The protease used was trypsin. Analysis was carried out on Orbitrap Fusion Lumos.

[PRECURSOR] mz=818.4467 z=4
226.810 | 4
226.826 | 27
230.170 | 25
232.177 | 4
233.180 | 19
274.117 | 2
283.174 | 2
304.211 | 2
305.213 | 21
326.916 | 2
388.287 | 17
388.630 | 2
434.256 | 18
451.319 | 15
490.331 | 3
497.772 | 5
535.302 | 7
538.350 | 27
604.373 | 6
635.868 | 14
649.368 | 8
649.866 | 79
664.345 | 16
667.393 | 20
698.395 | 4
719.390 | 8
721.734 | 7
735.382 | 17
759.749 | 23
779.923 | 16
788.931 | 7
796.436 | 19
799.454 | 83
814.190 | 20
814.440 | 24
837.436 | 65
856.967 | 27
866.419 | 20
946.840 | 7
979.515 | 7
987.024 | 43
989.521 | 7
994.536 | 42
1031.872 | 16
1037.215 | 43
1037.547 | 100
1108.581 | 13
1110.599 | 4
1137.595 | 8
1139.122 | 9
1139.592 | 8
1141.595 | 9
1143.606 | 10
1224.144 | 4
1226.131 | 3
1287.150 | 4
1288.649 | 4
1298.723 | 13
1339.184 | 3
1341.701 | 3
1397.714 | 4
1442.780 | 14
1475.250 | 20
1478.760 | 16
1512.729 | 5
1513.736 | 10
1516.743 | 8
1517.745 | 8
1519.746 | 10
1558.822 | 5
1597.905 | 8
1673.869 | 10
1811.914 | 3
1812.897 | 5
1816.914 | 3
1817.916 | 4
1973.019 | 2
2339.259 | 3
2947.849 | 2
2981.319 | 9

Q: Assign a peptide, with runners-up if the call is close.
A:
#1 (tmtpro)-ETEAMK(tmtpro)PYN(deam)GK(tmtpro)NPTEESK(tmtpro) | confident

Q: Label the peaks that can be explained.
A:
mz,ion
799.454,y9^2
649.866,b6^2
837.436,b9^2
987.024,y12^2
994.536,y6
856.967,y10^2
538.350,y2
814.440,prec-NH3^4 M+1
759.749,b12^3
305.213,intact tag
814.190,prec-NH3^4
667.393,y3
866.419,b5
796.436,y4
434.256,b1
735.382,b4
779.923,b8^2
664.345,b3
451.319,y1
1108.581,y7
1298.723,b6
1673.869,b9
1139.122,b12^2
1597.905,y9
979.515,internal-PYN(deam)GK(tmtpro)N
721.734,b11^3
535.302,b2
604.373,internal-GK(tmtpro)N
497.772,y6^2
698.395,b7^2
490.331,internal-GK(tmtpro)

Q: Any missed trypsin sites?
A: The sequence shows 1: after K11.

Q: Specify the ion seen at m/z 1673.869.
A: At m/z 1673.869 the ion is b9, which denotes the first 9 residues (ETEAMKPYN), charge 1+.